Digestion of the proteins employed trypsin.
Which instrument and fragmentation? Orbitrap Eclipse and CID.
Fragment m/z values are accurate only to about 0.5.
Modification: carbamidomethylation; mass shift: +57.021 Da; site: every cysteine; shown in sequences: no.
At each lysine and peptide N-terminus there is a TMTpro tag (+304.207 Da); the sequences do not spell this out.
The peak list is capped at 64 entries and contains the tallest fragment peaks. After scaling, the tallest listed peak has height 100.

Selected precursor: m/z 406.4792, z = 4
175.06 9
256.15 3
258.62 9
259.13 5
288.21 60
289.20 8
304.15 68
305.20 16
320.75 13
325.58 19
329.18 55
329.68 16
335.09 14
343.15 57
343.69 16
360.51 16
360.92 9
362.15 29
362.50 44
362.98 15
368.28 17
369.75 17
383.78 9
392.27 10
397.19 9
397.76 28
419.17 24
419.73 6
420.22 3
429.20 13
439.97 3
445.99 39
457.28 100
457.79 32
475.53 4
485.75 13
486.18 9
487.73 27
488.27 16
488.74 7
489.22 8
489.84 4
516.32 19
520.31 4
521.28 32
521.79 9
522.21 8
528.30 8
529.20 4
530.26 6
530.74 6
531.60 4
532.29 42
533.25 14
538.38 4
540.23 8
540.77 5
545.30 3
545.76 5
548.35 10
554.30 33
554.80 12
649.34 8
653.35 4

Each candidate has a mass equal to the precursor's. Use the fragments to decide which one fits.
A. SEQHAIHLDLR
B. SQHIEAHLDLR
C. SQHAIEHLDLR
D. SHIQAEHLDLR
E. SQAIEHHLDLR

Best fit: A

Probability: 99%
Marked peaks: y(2) = 288.21, b(9)^3 = 445.99, b(7)^2 = 554.30, b(2) = 521.28, y(8)^2 = 487.73, y(7)^2 = 419.17, y(4) = 516.32, b(6)^2 = 485.75, b(5)^2 = 429.20, b(1) = 392.27, y(6)^2 = 383.78, y(1) = 175.06, b(3) = 649.34, y(5) = 653.35